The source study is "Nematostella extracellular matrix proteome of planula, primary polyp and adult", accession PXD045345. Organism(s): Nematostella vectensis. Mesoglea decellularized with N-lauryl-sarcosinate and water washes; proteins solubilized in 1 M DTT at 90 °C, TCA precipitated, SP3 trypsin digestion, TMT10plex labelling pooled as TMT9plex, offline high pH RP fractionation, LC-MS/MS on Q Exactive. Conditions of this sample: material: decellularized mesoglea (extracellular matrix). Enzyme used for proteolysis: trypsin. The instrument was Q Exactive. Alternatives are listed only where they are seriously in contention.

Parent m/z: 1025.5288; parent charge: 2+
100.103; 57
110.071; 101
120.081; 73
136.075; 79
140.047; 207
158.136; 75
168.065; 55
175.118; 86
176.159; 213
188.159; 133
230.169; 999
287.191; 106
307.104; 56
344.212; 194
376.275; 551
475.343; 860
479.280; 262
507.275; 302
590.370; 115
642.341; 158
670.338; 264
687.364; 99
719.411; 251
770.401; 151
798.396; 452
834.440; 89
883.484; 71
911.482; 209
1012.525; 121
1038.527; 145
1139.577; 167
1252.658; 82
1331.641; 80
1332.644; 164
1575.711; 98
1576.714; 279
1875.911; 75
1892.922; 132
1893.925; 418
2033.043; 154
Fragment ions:
- 120.081: F immonium
- 136.075: Y immonium
- 230.169: tag ion
- 287.191: b1
- 344.212: b2
- 376.275: y1
- 475.343: y2
- 479.280: a3
- 507.275: b3
- 590.370: y3
- 642.341: a4
- 670.338: b4
- 719.411: y4
- 770.401: a5
- 798.396: b5
- 834.440: y5
- 883.484: a6
- 911.482: b6
- 1012.525: b7
- 1038.527: y7
- 1139.577: y8
- 1252.658: y9
- 1331.641: b10
- 1575.711: b12
Call: [TMT6plex]-GGYYQLTGFDEDVK[TMT6plex] [near certain]
Modifications: a TMT 6/10/11-plex tag on the N-terminus and a TMT 6/10/11-plex tag on K14; Error: -1.5 ppm; Bond coverage: 12 of 13; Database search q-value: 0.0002; From protein: alanine transaminase (NEMVEDRAFT_v1g235651, A7SLG7); Protein positions: 318-331; Protein's organism: Nematostella vectensis; Neutral mass: 2049.043 Da; Order taken from the database: G8-F9